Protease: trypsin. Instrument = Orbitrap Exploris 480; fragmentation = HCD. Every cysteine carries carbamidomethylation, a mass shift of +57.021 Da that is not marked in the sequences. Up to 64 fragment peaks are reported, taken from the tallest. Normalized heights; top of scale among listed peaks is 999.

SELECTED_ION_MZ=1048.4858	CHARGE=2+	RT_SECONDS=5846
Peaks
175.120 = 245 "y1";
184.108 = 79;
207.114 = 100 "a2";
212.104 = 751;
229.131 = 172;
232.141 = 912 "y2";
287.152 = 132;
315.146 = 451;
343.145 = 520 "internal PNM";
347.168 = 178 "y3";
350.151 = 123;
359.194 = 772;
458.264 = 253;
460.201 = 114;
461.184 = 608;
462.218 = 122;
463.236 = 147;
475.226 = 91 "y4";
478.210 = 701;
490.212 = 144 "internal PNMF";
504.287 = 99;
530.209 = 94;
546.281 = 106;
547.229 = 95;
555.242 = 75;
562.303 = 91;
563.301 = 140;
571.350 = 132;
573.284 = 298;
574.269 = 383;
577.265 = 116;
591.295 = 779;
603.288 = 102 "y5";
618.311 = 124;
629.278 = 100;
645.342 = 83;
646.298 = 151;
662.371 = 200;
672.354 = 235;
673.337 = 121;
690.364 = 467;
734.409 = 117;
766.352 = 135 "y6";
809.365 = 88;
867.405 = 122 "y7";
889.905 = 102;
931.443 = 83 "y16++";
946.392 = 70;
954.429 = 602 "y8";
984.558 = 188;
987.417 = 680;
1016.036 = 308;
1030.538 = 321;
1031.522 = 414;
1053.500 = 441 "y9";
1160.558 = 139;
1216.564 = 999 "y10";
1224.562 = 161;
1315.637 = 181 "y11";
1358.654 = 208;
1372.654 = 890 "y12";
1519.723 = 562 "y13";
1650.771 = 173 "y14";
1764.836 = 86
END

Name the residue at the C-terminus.
Arginine (R).

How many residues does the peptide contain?
The peptide is 18 residues long.

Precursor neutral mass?
From (m/z − 1.00728) × 2 we get 2094.957 Da.

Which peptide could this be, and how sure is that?
YAPNMFGVYVSTYQQN[+0.9840]GR [confident, 99%]

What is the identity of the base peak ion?
It is y10 at m/z 1216.564: the last 10 residues (YVSTYQQNGR), charge 1+.

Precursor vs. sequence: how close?
We calculate m/z 1048.4807, so the error is +4.8 ppm.

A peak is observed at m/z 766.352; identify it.
m/z: 766.352 | Ion: y6 | Description: the last 6 residues (YQQNGR), charge 1+

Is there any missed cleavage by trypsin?
No, none.